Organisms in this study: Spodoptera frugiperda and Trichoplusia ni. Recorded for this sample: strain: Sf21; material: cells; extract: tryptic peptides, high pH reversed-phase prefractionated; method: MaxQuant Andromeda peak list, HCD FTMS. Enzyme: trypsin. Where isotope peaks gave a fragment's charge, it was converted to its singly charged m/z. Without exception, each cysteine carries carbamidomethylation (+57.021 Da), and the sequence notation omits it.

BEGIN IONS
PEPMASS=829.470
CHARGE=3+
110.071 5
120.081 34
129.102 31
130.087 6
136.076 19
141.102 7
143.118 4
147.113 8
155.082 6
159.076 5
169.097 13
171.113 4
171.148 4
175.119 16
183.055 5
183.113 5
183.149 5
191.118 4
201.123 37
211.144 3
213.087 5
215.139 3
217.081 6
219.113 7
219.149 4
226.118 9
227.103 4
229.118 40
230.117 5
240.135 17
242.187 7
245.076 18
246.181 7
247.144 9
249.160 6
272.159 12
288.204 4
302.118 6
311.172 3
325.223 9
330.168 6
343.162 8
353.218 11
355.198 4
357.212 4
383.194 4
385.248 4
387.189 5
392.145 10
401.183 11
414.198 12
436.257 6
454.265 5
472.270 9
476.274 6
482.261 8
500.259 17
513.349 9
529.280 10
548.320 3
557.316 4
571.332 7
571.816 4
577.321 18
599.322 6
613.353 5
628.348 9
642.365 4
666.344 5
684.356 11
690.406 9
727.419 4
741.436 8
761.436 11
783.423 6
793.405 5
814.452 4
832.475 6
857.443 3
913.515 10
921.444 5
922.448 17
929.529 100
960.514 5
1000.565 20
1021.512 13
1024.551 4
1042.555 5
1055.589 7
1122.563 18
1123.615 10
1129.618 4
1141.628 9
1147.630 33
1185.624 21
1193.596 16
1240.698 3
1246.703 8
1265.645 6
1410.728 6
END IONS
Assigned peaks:
ion	m/z
y(1) +K	147.113
y(2) +V	246.181
y(4) +TE	476.274
y(5) +T	577.321
y(6) +I	690.406
y(7) +A	761.436
y(8) +A	832.475
y(9) +P	929.529
y(10) +A	1000.565
y(11) +F	1147.630
y(12) +V	1246.703
b(2) +VE	229.118
b(3) +T	330.168
b(4) +G	387.189
b(6) +IL	613.353
b(7) +K	741.436
b(10) +PGM[Oxidation]	1042.555
b(11) +V	1141.628
b(12) +V	1240.698
y(1)-H2O	129.102
y(1)-NH3	130.087
y(3)-H2O	357.212
y(8)-H2O	814.452
y(11)-H2O	1129.618
b(5)-H2O	482.261
b(10)-H2O	1024.551
b(11)-H2O	1123.615
a(2)	201.123
AP-CO internal	141.102
GI-CO internal	143.118
PG internal	155.082
TG internal	159.076
AP internal	169.097
GI internal	171.113
FA-CO internal	191.118
IT internal	215.139
FA internal	219.113
VF-CO internal	219.149
APA internal	240.135
LK internal	242.187
VF internal	247.144
TGI internal	272.159
PGM[Oxidation] internal	302.118
APAA internal	311.172
PAAI internal	353.218
PGM[Oxidation]V internal	401.183
PAAIT internal	454.265
PGM[Oxidation]VVV internal	599.322
imm F	120.081
Likeliest peptide: VETGILKPGM[Oxidation]VVVFAPAAITTEVK
Confidence in the match: 99%
Chemical formula: C114H192N26O33S; Monoisotopic mass: 2485.3866 Da; Protein: Elongation factor 1-alpha (LOC118263095, A0A2H1WDC6); Protein positions: 267-290; Taxon: Spodoptera frugiperda; Neutral mass: 2485.388 Da; Order not shown by the fragments: V1-E2, P8-M10, T21-E22